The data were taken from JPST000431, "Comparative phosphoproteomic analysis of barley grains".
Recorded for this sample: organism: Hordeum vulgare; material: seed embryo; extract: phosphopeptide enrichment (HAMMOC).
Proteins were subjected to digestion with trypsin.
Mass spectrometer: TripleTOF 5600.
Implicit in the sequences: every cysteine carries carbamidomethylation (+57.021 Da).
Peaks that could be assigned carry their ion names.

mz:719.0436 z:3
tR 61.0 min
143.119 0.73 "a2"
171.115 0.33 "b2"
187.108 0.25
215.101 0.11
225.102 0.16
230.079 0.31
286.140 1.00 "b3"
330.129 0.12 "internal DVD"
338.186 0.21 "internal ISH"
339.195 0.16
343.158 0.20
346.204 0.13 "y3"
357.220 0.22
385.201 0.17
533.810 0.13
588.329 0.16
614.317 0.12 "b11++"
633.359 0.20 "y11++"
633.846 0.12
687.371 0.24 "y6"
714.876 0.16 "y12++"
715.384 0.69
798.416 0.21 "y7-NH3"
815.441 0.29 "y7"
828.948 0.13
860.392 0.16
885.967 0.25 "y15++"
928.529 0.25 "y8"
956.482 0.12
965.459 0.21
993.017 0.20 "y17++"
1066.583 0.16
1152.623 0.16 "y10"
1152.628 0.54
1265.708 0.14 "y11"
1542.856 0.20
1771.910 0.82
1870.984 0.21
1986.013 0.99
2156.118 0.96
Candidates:
1) GLDVDNLYISHIQVNQAQK, near certain
Modified residues: none
Mass error: +0.9 ppm
Explained intensity: 40%
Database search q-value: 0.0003
Precursor neutral mass: 2154.109 Da
Stretches of unproven order: G1-L2, D5-L7, S10-H11, V14-Q16, A17-K19